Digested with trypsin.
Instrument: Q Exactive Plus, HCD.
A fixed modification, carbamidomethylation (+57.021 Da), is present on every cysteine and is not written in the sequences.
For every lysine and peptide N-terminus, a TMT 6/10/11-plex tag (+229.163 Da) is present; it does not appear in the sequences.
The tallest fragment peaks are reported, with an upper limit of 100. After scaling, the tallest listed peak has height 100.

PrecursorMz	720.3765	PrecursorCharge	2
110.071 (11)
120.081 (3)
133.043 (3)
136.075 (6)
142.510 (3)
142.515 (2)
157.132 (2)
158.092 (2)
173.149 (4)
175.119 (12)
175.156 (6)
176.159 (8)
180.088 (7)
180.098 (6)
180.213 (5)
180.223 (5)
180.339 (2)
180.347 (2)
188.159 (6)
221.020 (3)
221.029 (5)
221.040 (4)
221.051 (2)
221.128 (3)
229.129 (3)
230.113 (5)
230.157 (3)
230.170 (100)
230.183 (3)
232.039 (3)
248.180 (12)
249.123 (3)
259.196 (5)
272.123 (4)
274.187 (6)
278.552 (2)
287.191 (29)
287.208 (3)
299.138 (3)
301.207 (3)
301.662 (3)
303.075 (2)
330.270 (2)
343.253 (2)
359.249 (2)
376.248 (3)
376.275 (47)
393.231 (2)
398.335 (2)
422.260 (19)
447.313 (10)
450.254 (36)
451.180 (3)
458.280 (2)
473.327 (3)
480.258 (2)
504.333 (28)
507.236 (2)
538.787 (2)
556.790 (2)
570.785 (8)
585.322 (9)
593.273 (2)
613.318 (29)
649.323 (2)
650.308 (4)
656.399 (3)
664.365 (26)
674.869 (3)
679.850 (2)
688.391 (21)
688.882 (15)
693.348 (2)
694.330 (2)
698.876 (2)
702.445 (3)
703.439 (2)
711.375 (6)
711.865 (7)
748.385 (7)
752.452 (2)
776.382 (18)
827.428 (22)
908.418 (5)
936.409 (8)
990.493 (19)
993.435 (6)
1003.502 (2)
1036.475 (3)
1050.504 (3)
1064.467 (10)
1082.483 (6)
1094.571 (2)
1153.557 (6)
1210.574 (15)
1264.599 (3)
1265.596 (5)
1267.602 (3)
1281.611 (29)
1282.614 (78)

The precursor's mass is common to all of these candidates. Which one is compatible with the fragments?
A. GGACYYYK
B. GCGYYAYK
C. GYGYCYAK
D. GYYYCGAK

Choice D (GYYYCGAK). Totals of matched b and y ions: 4 for A, 4 for B, 8 for C and 14 for D.

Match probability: 99%
Explained peaks:
mz,ion
230.170,whole tag
376.275,y_1+
450.254,b_2+
613.318,b_3+
287.191,b_1+
504.333,y_3+
664.365,y_4+
827.428,y_5+
422.260,a_2+
990.493,y_6+
776.382,b_4+
1064.467,b_7+
447.313,y_2+
585.322,a_3+
936.409,b_5+
711.865,parent-NH3++
748.385,a_4+
993.435,b_6+
1153.557,y_7+
136.075,immonium Y
908.418,a_5+
259.196,a_1+
1036.475,a_7+
133.043,immonium C(cam)
359.249,y_1-NH3+